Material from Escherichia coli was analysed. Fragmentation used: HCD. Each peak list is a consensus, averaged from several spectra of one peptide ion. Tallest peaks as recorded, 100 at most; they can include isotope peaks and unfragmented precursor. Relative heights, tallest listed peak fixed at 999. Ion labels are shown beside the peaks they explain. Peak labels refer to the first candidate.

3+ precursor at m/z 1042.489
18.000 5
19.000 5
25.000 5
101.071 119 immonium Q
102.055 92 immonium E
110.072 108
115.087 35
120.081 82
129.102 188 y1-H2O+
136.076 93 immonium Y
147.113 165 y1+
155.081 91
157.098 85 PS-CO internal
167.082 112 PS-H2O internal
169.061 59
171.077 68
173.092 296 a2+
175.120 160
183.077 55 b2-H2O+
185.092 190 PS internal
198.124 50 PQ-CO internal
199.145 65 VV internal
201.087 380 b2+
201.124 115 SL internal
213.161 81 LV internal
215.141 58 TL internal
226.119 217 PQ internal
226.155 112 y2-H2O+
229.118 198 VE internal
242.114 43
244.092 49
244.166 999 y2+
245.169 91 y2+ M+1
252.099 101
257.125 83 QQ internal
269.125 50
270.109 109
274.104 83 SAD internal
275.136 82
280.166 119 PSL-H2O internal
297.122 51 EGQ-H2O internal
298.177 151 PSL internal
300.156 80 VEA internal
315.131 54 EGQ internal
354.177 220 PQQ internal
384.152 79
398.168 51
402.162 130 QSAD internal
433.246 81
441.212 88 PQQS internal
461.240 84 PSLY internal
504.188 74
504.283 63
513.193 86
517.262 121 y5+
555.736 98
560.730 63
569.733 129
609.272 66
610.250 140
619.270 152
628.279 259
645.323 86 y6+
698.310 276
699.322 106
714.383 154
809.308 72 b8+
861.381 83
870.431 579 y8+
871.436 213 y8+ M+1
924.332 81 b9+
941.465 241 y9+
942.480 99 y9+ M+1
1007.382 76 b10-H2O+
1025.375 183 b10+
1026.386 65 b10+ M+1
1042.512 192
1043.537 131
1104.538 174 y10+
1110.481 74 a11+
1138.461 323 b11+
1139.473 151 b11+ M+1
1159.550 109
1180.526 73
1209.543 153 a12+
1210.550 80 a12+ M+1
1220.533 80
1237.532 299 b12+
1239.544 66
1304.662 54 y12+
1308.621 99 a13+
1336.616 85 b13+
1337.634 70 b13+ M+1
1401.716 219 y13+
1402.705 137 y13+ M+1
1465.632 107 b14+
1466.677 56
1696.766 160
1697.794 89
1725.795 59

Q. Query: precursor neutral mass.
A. 3124.445 Da, which is the difference m/z − 1.00728 multiplied by 3.

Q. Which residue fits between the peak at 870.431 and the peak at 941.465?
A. Here the gap is 71.034, a match for alanine (A) with its residue mass of 71.037.

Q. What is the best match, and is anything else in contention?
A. {"AEGQTNADDTLVVEASTPSLYAPQQSADPK and a sodium ion in place of a proton (+21.982 Da), position not fixed by the fragments": "99%"}

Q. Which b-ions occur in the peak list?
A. b2, b8, b9, b10, b11, b12, b13 and b14.

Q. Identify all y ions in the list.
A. y1, y2, y5, y6, y8, y9, y10, y12 and y13.

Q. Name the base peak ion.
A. It is y2+ at m/z 244.166: the last 2 residues (PK), charge 1+.

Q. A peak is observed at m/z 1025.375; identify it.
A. The ion at m/z 1025.375 is b10+, corresponding to the first 10 residues (AEGQTNADDT), charge 1+.